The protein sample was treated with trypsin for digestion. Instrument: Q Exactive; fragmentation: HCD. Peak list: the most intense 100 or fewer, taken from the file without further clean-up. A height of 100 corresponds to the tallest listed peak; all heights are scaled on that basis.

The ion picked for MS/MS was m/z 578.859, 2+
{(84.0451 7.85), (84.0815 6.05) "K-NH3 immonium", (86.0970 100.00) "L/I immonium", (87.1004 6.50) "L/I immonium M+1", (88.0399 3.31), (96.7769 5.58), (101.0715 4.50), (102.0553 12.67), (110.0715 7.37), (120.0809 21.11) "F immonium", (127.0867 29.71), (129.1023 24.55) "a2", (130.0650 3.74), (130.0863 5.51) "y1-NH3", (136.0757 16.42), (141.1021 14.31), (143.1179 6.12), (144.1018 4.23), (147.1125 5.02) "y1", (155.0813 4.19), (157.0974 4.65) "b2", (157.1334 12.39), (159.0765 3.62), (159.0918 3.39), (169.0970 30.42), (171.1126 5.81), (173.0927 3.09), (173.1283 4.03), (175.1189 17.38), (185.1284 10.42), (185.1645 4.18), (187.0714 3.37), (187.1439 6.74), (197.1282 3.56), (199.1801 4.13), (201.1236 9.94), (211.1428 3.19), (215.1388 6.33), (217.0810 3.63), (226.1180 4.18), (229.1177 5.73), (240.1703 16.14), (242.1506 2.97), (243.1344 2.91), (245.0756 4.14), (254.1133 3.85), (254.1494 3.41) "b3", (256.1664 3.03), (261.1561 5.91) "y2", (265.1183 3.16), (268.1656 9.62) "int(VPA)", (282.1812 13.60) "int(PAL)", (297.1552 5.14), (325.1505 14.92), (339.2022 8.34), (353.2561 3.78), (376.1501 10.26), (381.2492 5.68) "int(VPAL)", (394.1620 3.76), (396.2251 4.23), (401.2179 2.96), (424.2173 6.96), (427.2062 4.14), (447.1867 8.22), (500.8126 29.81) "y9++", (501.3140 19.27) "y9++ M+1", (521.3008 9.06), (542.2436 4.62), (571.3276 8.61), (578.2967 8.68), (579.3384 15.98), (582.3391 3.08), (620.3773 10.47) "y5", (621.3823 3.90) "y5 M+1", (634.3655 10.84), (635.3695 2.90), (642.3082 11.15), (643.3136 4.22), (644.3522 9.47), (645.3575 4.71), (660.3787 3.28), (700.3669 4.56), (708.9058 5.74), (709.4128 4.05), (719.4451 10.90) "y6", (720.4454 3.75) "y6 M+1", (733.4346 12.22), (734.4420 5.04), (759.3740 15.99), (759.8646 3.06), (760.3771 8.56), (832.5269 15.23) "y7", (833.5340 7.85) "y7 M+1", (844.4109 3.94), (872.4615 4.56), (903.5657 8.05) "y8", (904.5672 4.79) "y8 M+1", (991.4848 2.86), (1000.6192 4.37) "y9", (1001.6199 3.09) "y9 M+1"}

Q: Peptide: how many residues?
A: 11 amino acid residues.

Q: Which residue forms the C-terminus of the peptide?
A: Lysine (K).

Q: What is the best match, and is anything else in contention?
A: GVPALVVFLNK
Confidence in the match: 99%
Lower-ranked matches: none close